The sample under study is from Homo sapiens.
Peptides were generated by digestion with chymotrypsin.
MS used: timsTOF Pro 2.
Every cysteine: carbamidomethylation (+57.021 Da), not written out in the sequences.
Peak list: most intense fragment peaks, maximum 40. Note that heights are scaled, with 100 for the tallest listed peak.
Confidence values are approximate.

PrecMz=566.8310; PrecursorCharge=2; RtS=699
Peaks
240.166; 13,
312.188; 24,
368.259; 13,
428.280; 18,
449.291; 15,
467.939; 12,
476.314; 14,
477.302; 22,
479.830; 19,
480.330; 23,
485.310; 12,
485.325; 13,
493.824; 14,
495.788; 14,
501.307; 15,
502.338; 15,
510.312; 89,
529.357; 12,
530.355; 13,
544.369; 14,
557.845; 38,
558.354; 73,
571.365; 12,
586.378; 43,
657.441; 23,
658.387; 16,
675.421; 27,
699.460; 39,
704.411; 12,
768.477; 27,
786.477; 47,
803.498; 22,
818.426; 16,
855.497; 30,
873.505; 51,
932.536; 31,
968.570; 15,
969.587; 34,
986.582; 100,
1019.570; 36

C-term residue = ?
Glutamine [Q].

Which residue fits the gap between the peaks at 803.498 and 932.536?
The residue matching the gap of 129.038 is glutamate (E), residue mass 129.043.

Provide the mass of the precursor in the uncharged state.
1131.647 Da, calculated as (m/z − 1.00728) × 2.

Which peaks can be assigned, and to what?
675.421 y6 | 803.498 y7 +K | 932.536 y8 +E | 1019.570 y9 +S | 586.378 b5 | 699.460 b6 +I | 786.477 b7 +S | 873.505 b8 +S | 986.582 b9 +I | 658.387 y6-NH3 | 768.477 b7-H2O | 855.497 b8-H2O | 968.570 b9-H2O | 969.587 b9-NH3 | 558.354 a5 | 557.845 precursor-H2O++

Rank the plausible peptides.
LSEKKISSIQ
Assignment confidence: 99%
Not ruled out: nothing close

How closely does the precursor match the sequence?
The calculated m/z equals 566.8322; accordingly, the error equals -2.2 ppm.

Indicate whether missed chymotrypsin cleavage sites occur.
1, located after L1.

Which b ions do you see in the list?
b5, b6, b7, b8 and b9.

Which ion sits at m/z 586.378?
For m/z 586.378, the assignment is b5: the first 5 residues (LSEKK), charge 1+.